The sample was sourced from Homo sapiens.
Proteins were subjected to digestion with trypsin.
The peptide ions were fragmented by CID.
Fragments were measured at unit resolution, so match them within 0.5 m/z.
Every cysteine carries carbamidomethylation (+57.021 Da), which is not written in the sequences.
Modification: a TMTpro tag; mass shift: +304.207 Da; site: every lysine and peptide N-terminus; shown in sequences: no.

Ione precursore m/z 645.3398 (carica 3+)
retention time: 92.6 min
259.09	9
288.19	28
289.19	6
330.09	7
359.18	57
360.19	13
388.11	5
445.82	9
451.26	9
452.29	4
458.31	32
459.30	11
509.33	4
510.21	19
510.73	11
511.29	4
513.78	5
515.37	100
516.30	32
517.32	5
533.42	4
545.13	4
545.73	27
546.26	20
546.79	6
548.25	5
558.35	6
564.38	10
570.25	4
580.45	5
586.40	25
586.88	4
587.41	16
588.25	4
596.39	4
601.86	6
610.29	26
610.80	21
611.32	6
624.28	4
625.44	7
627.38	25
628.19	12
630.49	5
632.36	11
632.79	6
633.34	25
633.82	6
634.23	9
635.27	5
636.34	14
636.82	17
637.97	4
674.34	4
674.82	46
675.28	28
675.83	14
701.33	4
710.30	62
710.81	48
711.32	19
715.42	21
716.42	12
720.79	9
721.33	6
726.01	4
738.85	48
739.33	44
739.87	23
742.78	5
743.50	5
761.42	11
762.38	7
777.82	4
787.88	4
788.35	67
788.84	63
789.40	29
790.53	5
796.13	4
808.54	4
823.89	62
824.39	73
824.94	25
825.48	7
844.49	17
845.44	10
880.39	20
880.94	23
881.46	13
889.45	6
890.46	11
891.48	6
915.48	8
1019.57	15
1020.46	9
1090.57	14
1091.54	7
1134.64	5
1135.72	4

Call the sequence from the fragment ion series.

The precursor has m/z 645.3398 and charge 3+, which gives a neutral mass of 1932.998 Da.

y ladder, starting at 19.018 for water plus a proton, read from the C-terminus:
y2 288.19: +269.17 = perhaps L/I + R (order unknown)
y3 359.18: +70.99 = A
y4 458.31: +99.13 = V
y5 515.37: +57.06 = G
y6 586.40: +71.03 = A
y7 715.42: +129.02 = E
y8 844.49: +129.07 = E
y9 915.48: +70.99 = A
Delta mass, final y ion to intact peptide (MH+): 1018.52 = a stretch that the mass alone does not identify

b ions in order from the N-terminus, measured from a proton (1.007):
b2 533.42: +532.41 = perhaps D + L/I, or E + V, or M + P, or N + N, after taking off the terminal +304.21 (order unknown)
b3 632.36: +98.94 = V
b4 761.42: +129.06 = E
b5 890.46: +129.04 = E
b6 1019.57: +129.11 = E
b7 1090.57: +71.00 = A

Together the steps give [gap 532.41]VEEEAEEAGVA[gap 269.17], with each open stretch written as its mass.

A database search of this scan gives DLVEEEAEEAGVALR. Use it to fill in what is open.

532.41: (+304.21)-DL, 532.318 by calculation
269.17: LR, 269.185 by calculation
Total: 1932.996 Da calculated, 1932.998 Da from the precursor.

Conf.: 0.99
Fragment matches:
ion	m/z
y2+	288.19
y3+	359.18
y4+	458.31
y5+	515.37
y6+	586.40
y7+	715.42
y8+	844.49
y9+	915.48
b2+	533.42
b3+	632.36
b4+	761.42
b5+	890.46
b6+	1019.57
b7+	1090.57
b7++	545.73
b8++	610.29
b9++	674.82
b10++	710.30
b11++	738.85
b12++	788.35
b13++	824.39
b14++	880.94
b4-H2O+	743.50
y3+ iso1	360.19
y4+ iso1	459.30
y5+ iso1	516.30
y7+ iso1	716.42
b4+ iso1	762.38
y8+ iso1	845.44
b5+ iso1	891.48
b6+ iso1	1020.46
b7+ iso1	1091.54